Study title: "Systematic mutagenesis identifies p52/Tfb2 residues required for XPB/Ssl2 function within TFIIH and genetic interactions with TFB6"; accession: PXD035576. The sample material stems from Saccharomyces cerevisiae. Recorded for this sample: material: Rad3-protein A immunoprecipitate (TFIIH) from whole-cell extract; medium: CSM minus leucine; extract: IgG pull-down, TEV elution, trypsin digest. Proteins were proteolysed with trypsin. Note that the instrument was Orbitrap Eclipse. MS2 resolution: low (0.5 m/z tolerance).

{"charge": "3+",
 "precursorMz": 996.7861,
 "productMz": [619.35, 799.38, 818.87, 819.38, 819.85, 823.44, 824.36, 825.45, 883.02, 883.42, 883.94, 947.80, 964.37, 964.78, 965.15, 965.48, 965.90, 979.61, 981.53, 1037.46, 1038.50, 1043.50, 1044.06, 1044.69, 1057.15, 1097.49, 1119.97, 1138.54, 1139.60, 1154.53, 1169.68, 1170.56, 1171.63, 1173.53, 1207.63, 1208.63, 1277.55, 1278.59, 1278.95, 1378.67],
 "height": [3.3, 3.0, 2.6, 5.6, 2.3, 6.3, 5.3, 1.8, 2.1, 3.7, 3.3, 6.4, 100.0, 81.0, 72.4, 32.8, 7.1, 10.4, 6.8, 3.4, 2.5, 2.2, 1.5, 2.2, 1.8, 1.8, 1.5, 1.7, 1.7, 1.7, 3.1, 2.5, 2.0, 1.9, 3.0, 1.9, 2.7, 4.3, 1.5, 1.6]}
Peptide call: NMATGGIAAGAAATSSGLSGGM(+15.99)TPGWSSFDGGK
ID confidence: 40%
Competing matches: NM(+15.99)ATGGIAAGAAATSSGLSGGMTPGWSSFDGGK, 15%; NMATGGIAAGAAATSSGLSGGMTP(+15.99)GWSSFDGGK, 5%; another sequence or form, 40%
Explained peaks for the first candidate:
883.42 y8
1044.69 b25-H2O^2+